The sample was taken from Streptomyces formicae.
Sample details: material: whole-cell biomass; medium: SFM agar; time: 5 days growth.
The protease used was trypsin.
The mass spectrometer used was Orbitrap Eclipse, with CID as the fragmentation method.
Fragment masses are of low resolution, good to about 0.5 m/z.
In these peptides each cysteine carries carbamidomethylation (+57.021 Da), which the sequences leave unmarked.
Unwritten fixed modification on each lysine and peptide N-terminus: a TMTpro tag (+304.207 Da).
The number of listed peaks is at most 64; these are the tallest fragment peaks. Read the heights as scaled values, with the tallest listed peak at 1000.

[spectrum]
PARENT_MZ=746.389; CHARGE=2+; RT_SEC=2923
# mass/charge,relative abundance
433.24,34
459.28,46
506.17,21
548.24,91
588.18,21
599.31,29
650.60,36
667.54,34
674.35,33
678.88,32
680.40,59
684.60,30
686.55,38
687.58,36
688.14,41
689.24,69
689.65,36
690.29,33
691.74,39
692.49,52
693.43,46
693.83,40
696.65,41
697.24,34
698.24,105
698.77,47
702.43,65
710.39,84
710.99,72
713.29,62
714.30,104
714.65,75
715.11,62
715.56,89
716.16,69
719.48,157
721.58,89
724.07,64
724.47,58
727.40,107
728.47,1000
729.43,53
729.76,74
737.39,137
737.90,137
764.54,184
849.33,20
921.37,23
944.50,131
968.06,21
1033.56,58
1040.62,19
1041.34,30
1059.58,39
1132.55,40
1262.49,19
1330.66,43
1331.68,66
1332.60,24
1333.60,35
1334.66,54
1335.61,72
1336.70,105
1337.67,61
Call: QDLENEVGQR, 0.80
Labelled peaks: 737.39 p-H2O++; 944.50 y8+; 548.24 b2+; 702.43 y6+; 1033.56 b6+; 459.28 y4+; 1132.55 b7+; 1059.58 y9+; 433.24 b1+; 588.18 y5+